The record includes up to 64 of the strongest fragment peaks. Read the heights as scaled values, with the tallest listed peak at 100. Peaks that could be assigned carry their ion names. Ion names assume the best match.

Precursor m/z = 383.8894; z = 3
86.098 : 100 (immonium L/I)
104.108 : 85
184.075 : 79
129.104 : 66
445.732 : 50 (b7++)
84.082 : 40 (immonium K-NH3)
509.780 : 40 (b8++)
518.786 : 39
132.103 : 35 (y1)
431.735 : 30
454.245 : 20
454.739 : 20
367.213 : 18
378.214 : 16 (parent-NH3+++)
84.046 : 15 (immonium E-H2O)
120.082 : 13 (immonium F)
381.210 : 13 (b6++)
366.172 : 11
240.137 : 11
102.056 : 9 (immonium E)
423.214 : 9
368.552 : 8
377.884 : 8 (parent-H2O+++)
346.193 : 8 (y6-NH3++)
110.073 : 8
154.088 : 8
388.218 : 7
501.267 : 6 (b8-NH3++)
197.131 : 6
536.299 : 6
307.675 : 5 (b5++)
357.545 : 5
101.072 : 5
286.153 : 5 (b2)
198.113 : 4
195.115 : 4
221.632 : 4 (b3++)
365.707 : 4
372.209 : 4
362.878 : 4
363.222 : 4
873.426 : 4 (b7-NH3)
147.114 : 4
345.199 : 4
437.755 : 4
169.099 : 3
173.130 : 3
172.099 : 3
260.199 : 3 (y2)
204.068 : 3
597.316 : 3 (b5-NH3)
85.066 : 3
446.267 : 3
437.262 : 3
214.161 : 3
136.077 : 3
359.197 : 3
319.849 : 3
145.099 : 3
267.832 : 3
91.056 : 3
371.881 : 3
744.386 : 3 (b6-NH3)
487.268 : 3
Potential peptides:
- RERATFEKL (very strong, 99%)
PTMs: none; Theoretical neutral mass: 1148.6302 Da; Explained intensity: 42%; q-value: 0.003

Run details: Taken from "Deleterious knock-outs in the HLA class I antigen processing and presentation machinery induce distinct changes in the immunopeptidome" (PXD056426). The sample was prepared from Homo sapiens. Sample details: strain: HAP1; material: cultured cells; extract: HLA class I immunopeptides (W6/32 immunoprecipitation). These peptides were analyzed without prior protease digestion. Data were collected with HCD fragmentation on Q Exactive HF.